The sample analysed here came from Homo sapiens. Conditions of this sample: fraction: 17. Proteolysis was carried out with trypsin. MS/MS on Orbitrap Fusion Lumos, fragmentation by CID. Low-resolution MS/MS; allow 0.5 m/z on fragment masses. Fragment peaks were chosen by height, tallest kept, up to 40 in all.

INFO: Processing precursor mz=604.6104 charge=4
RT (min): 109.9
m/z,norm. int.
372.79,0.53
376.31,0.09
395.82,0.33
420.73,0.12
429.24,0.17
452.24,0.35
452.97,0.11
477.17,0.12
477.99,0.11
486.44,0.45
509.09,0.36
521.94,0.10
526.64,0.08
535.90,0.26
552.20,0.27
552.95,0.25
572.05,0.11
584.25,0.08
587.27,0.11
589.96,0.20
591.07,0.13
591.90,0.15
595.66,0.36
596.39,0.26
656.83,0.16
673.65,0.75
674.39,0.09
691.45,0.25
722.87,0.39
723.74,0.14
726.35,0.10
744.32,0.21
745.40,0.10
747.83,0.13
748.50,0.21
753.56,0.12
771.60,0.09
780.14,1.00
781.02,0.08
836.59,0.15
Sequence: (+229.16)-DFN(+0.98)HINVELSLLGK(+229.16)K(+229.16) (0.95)
Modifications: a TMT 6/10/11-plex tag on the N-terminus, deamidation on N3, a TMT 6/10/11-plex tag on K14 and a TMT 6/10/11-plex tag on K15
Precursor error: -0.7 ppm
Residues whose order the peaks leave open: D1-H4, E8-L9, G13-K14
Explained peaks: y1 +K(+229.16) = 376.31, y3++ +GK(+229.16) = 395.82, y4++ +L = 452.24, y5++ +L = 509.09, y8++ +ELS = 673.65, y9++ +V = 722.87, y10++ +N = 780.14, y11++ +I = 836.59, b4 = 744.32, b4++ = 372.79, b5++ +I = 429.24, b6++ +N = 486.44, b7++ +V = 535.90, b9++ +EL = 656.83, b4-H2O = 726.35, b10-H2O++ or y14+++ = 691.45, b4 13C = 745.40